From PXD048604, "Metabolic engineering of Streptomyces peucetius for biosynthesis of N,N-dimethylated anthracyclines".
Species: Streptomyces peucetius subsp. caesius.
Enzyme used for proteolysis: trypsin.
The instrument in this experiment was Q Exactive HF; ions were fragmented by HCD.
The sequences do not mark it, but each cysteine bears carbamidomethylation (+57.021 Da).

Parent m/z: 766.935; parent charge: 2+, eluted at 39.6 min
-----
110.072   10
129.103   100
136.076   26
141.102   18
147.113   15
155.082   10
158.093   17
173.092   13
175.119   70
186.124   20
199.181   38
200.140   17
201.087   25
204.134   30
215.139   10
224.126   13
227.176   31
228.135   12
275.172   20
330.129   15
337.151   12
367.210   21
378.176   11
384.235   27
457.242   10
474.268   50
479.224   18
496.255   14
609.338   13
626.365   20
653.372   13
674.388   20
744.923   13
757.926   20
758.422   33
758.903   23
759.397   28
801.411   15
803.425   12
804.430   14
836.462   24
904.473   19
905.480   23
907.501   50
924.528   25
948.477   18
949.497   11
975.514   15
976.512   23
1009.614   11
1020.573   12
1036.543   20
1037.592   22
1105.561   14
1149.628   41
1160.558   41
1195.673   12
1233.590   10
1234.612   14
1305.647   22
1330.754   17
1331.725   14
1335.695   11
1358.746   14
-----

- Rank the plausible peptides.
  {"INRLEAAGVITGYR": "near certain, 99%"}

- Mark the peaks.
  [(175.119, "y1"), (496.255, "y4"), (609.338, "y5"), (836.462, "y8"), (907.501, "y9"), (1036.543, "y10"), (1149.628, "y11"), (653.372, "y12 2+"), (228.135, "b2"), (384.235, "b3"), (626.365, "b5"), (924.528, "b9"), (1195.673, "b12"), (1358.746, "b13"), (158.093, "y1-NH3"), (378.176, "y3-NH3"), (479.224, "y4-NH3"), (367.210, "b3-NH3"), (1020.573, "b10-NH3"), (200.140, "a2"), (1330.754, "a13"), (757.926, "parent-H2O 2+"), (758.422, "parent-NH3 2+"), (173.092, "int(EA-CO)"), (201.087, "int(EA)"), (215.139, "int(IT)"), (136.076, "imm Y")]
Likely interfering peptide: LLAEEATESIPTTR/2 at m/z 765.91, with b2 227.176, y4 474.268, y6 674.388, y7 803.425, y8 904.473, y9 975.514